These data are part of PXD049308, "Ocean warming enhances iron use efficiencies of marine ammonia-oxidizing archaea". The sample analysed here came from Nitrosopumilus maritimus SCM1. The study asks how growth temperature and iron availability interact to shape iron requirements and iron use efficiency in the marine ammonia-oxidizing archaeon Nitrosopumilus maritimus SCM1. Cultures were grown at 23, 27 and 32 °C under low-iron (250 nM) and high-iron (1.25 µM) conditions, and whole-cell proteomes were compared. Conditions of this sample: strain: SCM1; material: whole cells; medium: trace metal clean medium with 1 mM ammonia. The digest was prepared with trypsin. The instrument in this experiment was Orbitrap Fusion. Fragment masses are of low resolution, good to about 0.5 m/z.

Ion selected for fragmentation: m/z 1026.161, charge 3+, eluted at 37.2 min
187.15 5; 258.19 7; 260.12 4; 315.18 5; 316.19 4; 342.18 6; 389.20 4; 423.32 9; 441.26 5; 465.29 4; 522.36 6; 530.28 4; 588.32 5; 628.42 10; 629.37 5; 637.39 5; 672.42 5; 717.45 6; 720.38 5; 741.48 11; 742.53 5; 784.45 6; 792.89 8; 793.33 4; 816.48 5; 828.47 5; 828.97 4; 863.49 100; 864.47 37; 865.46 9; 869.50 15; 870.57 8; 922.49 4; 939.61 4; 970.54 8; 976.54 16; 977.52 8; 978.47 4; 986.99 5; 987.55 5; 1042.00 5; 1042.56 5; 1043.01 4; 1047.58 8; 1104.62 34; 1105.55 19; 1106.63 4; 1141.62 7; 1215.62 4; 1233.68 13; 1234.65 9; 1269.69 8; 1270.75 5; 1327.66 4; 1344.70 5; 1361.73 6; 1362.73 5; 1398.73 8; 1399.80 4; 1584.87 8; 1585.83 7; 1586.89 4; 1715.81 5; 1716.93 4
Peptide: TILHYIQTGNQEGEMQEGAIPEDVFEK
Estimated probability: 99%
Not ruled out: none found
Modified residues: none; Chemical formula: C134H206N34O47S; Theoretical neutral mass: 3075.4495 Da; Backbone bonds with an ion: 18 of 26; Source protein: Tetratricopeptide TPR_2 repeat protein (Nmar_0069, A9A560); Precursor neutral mass: 3075.461 Da; Order not fixed by the main ion series: T1-H4, G9-N10, G13-E14, P21-E22, F25-K27
Labelled peaks:
187.15	a2
258.19	y2-H2O
423.32	y3
465.29	b4
522.36	y4
628.42	b5
629.37	b5 M+1
637.39	y5
741.48	b6
742.53	b6 M+1
792.89	b14^2
863.49	y7
864.47	y7 M+1
869.50	b7
870.57	b7 M+1
922.49	b16^2
970.54	b8
976.54	y8
977.52	y8 M+1
986.99	b17^2
1042.00	b19-H2O^2
1047.58	y9
1104.62	y10
1105.55	y10 M+1
1141.62	b10
1215.62	y11-H2O
1233.68	y11
1234.65	y11 M+1
1269.69	b11
1270.75	b11 M+1
1327.66	b24^2
1344.70	y12-NH3
1361.73	y12
1362.73	y12 M+1
1398.73	b12
1399.80	b12 M+1
1584.87	b14
1585.83	b14 M+1
1715.81	b15
1716.93	b15 M+1